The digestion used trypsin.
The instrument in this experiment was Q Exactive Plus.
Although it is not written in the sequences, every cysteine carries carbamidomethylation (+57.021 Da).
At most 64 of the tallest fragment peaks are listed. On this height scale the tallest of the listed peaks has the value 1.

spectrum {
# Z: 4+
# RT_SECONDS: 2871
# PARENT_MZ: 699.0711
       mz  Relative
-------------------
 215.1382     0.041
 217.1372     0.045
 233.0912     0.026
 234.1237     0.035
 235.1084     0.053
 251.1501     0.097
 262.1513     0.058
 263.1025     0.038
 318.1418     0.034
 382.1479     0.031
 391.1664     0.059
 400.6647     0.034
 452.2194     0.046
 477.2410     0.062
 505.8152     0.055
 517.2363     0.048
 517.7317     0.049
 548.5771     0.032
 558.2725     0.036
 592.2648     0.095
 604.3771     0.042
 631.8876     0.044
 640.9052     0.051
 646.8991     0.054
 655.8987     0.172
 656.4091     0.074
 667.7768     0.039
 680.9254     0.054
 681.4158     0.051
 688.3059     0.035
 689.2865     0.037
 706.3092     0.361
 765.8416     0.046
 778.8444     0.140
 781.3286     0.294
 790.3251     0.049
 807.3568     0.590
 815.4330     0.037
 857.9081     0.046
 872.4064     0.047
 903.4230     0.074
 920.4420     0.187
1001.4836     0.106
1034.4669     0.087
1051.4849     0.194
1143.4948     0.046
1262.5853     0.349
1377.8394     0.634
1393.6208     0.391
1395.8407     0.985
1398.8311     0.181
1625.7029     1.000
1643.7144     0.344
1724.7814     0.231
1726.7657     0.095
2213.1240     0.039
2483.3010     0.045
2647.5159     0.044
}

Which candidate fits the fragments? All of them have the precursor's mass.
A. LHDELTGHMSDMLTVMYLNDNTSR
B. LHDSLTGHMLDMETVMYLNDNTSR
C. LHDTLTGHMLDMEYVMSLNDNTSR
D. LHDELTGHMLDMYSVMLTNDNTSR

Chosen: D (LHDELTGHMLDMYSVMLTNDNTSR).

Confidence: 0.99
Peak assignments: 215.1382 is int LT; 251.1501 is b2; 262.1513 is y2; 452.2194 is b8^2+; 477.2410 is y4; 517.2363 is y9-H2O^2+; 548.5771 is b14^3+; 592.2648 is y5; 688.3059 is y6-H2O; 689.2865 is y6-NH3; 706.3092 is y6; 778.8444 is b13^2+; 790.3251 is y7-NH3; 807.3568 is y7; 903.4230 is b8; 920.4420 is y8; 1034.4669 is b9; 1051.4849 is y9; 1262.5853 is b11; 1393.6208 is b12; 1625.7029 is b14-H2O; 1643.7144 is b14; 1724.7814 is b15-H2O